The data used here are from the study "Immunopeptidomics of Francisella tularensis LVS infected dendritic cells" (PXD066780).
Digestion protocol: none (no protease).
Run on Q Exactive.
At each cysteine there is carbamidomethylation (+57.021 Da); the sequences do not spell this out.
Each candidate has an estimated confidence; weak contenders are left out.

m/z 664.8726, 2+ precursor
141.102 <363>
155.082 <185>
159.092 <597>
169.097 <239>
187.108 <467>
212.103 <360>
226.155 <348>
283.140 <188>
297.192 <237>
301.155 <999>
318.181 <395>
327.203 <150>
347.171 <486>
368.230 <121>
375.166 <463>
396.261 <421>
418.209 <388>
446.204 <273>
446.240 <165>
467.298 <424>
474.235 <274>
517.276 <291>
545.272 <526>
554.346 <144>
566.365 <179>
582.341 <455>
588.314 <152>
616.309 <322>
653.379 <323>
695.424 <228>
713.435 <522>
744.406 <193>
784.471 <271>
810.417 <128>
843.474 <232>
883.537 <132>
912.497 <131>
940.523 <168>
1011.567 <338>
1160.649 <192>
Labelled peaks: 318.181 is y(2) +WL | 713.435 is y(6) | 784.471 is y(7) +A | 883.537 is y(8) +V | 1160.649 is y(11) +GGY | 169.097 is b(2) +AP | 283.140 is b(4) +GG | 446.204 is b(5) +Y | 545.272 is b(6) +V | 616.309 is b(7) +A | 912.497 is b(10) +PKA | 1011.567 is b(11) +V | 141.102 is a(2) | 418.209 is a(5) | 517.276 is a(6) | 588.314 is a(7) | 212.103 is internal PGG | 297.192 is internal APK | 368.230 is internal APKA | 375.166 is internal PGGY | 396.261 is internal VAPK | 474.235 is internal PGGYV | 582.341 is internal PKAVW | 159.092 is immonium W
Proposed peptide: APGGYVAPKAVWL
Probability correct: 0.99
Elemental formula: C65H97N15O15
Monoisotopic mass: 1327.7289 Da
Error: +1.3 ppm
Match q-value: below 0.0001
Species: Mus musculus